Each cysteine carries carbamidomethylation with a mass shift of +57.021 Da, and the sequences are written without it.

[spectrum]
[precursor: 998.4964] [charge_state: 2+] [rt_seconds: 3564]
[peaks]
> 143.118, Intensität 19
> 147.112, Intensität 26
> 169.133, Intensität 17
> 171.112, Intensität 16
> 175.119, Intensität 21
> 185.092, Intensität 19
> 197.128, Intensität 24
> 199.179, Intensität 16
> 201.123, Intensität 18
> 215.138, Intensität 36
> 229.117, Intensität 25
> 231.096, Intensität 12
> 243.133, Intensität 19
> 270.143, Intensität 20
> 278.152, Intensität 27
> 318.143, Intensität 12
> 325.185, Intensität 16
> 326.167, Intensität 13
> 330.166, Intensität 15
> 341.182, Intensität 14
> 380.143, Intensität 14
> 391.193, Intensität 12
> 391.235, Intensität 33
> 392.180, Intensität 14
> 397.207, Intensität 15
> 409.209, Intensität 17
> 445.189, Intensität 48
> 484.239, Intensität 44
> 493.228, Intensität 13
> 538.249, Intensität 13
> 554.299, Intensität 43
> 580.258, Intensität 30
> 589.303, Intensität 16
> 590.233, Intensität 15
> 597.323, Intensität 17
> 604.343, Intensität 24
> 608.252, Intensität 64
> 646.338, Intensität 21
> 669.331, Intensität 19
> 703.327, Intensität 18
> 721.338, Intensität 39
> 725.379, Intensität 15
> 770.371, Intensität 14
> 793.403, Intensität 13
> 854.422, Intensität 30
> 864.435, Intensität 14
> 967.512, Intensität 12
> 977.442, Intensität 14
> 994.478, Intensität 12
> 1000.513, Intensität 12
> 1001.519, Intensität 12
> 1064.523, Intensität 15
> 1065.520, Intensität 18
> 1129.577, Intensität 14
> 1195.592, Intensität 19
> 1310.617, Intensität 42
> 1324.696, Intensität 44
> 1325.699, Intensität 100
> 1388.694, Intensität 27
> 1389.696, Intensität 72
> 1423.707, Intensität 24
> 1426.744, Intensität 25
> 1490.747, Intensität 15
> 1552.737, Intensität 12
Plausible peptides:
- GITSFTPVQ[Deamidated]AEAFGPVM[Oxidation]AR | 85%
PTMs: deamidation on Q9 and oxidation on M17; Molecular formula: C89H138N22O28S; Precursor error: +0.5 ppm; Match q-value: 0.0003; From protein: RNA helicase (PHATRDRAFT_27821, B7G0R3); Position in protein: 156-174; Protein's organism: Phaeodactylum tricornutum; Measured neutral mass: 1994.978 Da
Annotated peaks:
m/z 143.118: a2
m/z 171.112: b2
m/z 175.119: y1
m/z 341.182: b4-H2O
m/z 589.303: y5
m/z 646.338: y6
m/z 793.403: y7
m/z 854.422: y16-NH3²⁺
m/z 864.435: y8
m/z 1064.523: y10
m/z 1065.520: y10 isotope
m/z 1389.696: y13
m/z 1490.747: y14

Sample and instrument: Organism of origin: Phaeodactylum tricornutum. Conditions of this sample: material: cells. The protein sample was treated with trypsin for digestion. Measured on Q Exactive Plus.